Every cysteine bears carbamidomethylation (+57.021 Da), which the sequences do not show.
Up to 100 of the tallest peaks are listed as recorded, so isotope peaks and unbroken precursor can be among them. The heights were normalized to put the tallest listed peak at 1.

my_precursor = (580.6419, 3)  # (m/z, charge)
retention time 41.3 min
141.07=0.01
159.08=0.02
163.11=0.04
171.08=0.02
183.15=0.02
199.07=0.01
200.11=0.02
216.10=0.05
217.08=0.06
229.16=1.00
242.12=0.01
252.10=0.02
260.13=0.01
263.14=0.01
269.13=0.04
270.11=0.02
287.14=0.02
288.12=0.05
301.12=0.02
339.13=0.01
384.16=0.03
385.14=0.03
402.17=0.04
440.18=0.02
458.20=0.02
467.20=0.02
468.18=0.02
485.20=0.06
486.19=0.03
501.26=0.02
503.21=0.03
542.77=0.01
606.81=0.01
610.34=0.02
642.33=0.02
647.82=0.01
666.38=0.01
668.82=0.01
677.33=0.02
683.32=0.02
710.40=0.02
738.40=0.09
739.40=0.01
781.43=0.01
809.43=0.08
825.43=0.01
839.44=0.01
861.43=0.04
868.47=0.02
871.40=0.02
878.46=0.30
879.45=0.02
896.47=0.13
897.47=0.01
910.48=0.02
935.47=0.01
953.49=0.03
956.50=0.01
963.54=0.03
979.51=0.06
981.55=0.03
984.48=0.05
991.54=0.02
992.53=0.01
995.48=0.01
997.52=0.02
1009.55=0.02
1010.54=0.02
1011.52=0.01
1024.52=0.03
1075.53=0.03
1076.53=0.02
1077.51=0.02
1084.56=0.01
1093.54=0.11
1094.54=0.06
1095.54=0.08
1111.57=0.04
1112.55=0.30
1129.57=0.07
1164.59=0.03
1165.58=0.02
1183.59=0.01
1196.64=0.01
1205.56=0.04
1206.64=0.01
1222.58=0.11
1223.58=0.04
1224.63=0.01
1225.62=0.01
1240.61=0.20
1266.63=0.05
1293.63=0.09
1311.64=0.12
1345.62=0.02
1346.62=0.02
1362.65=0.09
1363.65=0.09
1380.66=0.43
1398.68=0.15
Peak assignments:
y2: 229.16
b2: 217.08
b3: 288.12
b4: 402.17
b5: 503.21
b8: 871.40
b9: 984.48
b10: 1112.55
b11: 1240.61
b12: 1311.64
b13: 1398.68
b2-H2O: 199.07
b3-H2O: 270.11
b4-H2O: 384.16
b4-NH3: 385.14
b5-H2O: 485.20
b5-NH3: 486.19
b12-H2O: 1293.63
b13-H2O: 1380.66
a3: 260.13
a10: 1084.56
int(AS-H2O): 141.07
int(AS): 159.08
int(QA): 200.11
int(NT): 216.10
int(ANT-H2O): 269.13
int(ANT): 287.14
int(N[Deamidated]AN): 301.12
int(PDRLQ): 610.34
int(PDRLQQ): 738.40
int(PDRLQQ) isotope: 739.40
Best match: TN[Deamidated]ANTPDRLQQASLPL, tentative; or TNAN[Deamidated]TPDRLQQASLPL, doubtful
These differ only in where the modification sits.
Precursor neutral mass: 1738.904 Da

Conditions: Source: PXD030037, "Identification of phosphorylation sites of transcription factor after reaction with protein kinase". Species: Malus domestica. Sample details: extract: in-gel chymotrypsin digest. The sample was digested using chymotrypsin. Recorded on Q Exactive.